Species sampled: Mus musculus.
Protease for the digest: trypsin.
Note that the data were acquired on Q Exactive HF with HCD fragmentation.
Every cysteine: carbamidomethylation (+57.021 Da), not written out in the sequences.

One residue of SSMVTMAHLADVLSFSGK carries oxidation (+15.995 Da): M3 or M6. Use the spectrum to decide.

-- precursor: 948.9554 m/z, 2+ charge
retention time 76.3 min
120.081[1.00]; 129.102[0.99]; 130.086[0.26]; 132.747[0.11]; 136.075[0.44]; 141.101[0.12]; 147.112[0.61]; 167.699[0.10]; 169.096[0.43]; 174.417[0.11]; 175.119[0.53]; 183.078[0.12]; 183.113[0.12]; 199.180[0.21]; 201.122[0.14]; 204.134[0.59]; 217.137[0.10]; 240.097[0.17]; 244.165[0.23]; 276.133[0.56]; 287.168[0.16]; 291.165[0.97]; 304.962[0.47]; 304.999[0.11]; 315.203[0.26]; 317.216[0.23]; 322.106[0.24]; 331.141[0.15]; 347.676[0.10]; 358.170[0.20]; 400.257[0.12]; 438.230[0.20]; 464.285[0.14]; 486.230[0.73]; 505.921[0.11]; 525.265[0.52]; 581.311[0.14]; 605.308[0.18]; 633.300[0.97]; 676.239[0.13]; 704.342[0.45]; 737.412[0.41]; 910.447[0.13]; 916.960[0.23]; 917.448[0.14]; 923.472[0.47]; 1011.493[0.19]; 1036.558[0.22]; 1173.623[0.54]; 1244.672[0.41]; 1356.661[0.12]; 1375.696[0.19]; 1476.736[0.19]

The peptide is SSM[Oxidation]VTMAHLADVLSFSGK, with the modification on M3. Placement on M3 fits b3 at 322.106, y13 at 1375.696 and y14 at 1476.736; placement on M6 does not.

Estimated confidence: 99%
Peaks accounted for:
120.081  Imm-F
129.102  y1-18
130.086  y1-17
147.112  y1
183.113  internal VT-18
201.122  internal VT
204.134  y2
291.165  y3
322.106  b3
438.230  y4
525.265  y5
737.412  y7
916.960  precursor-64(2+)
923.472  y9
1036.558  y10
1173.623  y11
1244.672  y12
1375.696  y13
1476.736  y14